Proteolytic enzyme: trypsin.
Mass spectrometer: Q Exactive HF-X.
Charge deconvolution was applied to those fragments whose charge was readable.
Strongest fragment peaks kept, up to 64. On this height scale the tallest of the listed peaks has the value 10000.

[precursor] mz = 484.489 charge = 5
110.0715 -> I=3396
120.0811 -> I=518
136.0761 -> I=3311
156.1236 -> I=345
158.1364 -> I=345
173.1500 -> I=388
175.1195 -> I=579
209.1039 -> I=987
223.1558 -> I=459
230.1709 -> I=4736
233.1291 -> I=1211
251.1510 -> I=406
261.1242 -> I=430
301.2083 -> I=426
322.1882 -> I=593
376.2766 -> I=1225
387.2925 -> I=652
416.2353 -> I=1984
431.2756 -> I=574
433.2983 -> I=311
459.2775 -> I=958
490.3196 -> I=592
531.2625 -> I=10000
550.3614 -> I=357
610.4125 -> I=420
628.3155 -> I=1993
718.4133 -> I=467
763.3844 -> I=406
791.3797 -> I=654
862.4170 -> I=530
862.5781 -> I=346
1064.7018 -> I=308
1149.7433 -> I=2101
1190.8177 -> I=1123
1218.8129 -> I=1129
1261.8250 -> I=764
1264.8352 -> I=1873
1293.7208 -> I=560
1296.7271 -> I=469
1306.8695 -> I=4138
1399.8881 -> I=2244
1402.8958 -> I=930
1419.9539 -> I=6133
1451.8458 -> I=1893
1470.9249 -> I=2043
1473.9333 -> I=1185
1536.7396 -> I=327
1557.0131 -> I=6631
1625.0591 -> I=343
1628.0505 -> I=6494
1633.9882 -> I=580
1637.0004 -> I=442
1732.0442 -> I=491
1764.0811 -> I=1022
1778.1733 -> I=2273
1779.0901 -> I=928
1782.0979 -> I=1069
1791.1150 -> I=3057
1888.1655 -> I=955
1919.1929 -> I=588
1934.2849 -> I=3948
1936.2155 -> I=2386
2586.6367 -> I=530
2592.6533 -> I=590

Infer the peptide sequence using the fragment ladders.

Precursor m/z = 484.489, charge = 5+, neutral mass = 2417.409 Da.

Stepping through the y ions from the C-terminus, beginning from water plus a proton (19.018):
y1 376.2766: +357.2588 = K(+229.16)
y3 862.5781: +486.3015 = possibly E + K(+229.16)
y5 1306.8695: +444.2914 = possibly K(+229.16) + S
y6 1419.9539: +113.0844 = L/I
y7 1557.0131: +137.0592 = H
y8 1628.0505: +71.0374 = A
y9 1791.1150: +163.0645 = Y
y10 1888.1655: +97.0505 = P
From the end of the y ladder to the whole peptide (MH+): 530.25 = possibly D + W, after taking off the terminal +229.16

b ladder from the N-terminus, baseline proton = 1.007:
b1 301.2083: +300.2010 = A with the terminal +229.16
b2 416.2353: +115.0270 = D
b3 531.2625: +115.0272 = D
b4 628.3155: +97.0530 = P
b5 791.3797: +163.0642 = Y
b6 862.4170: +71.0373 = A

Putting the steps together: [TMT6plex]-ADDPYAHL[444.2914][486.3015]K[TMT6plex]. This is not a full sequence. Each L may be isoleucine.

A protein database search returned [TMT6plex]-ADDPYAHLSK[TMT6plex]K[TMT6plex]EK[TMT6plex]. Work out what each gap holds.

The gap of 444.2914 is SK[TMT6plex], calculated 444.290.
The gap of 486.3015 is K[TMT6plex]E, calculated 486.300.
Peptide mass: 2417.409 Da (calculated).

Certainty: firm
Interpreted peaks: immonium H (110.07), immonium Y (136.08), AH internal (209.10), HL-CO internal (223.16), cleaved tag (230.17), PY-CO internal (233.13), HL internal (251.15), PY internal (261.12), b1 (301.21), AHL internal (322.19), y1 (376.28), b2 (416.24), b3 (531.26), b4 (628.32), a5 (763.38), b5 (791.38), b6 (862.42), y3 (862.58), y5 (1306.87), y6 (1419.95), y7 (1557.01), y8 (1628.05), y9 (1791.12), y10 (1888.17)